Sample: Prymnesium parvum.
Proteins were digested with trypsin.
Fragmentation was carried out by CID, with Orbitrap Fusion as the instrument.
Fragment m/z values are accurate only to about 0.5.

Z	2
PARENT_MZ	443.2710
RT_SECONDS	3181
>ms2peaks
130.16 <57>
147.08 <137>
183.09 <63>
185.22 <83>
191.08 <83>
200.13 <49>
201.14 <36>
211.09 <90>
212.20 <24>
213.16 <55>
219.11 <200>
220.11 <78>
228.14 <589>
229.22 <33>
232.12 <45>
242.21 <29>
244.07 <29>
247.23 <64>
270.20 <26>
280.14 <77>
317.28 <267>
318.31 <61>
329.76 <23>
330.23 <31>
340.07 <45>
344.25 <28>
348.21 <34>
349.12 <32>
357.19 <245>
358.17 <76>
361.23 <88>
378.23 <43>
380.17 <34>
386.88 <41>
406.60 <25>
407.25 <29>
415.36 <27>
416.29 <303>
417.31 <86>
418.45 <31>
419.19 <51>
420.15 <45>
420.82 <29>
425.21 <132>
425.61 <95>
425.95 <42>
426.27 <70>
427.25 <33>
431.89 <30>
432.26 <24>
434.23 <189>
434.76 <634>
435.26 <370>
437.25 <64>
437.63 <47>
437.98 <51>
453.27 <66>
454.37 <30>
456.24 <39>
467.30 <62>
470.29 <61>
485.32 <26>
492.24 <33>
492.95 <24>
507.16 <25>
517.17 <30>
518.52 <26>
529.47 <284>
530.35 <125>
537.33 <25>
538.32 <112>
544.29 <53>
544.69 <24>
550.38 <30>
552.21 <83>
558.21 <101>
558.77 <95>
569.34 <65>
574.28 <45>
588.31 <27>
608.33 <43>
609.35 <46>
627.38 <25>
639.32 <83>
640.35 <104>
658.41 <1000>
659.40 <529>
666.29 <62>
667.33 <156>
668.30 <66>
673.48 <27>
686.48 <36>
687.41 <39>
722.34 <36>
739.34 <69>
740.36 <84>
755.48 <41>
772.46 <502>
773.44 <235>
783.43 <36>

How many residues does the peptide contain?
Number of residues: 8.

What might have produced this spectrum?
INEIVGIK
Confidence in the match: 0.99

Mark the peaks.
y1 147.08; y3 317.28; y4 416.29; y5 529.47; y6 658.41; y7 772.46; b2 228.14; b3 357.19; b4 470.29; b5 569.34; y2-H2O 242.21; y7-NH3 755.48; b2-NH3 211.09; b3-NH3 340.07; b4-NH3 453.27; b5-NH3 552.21; b6-H2O 608.33; b6-NH3 609.35; a2 200.13; precursor-H2O²⁺ 434.76; precursor-NH3²⁺ 435.26; b3+i 358.17; y4+i 417.31; y5+i 530.35; y6+i 659.40; y7+i 773.44

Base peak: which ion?
mz=658.41; ion=y6; description=the last 6 residues (EIVGIK), charge 1+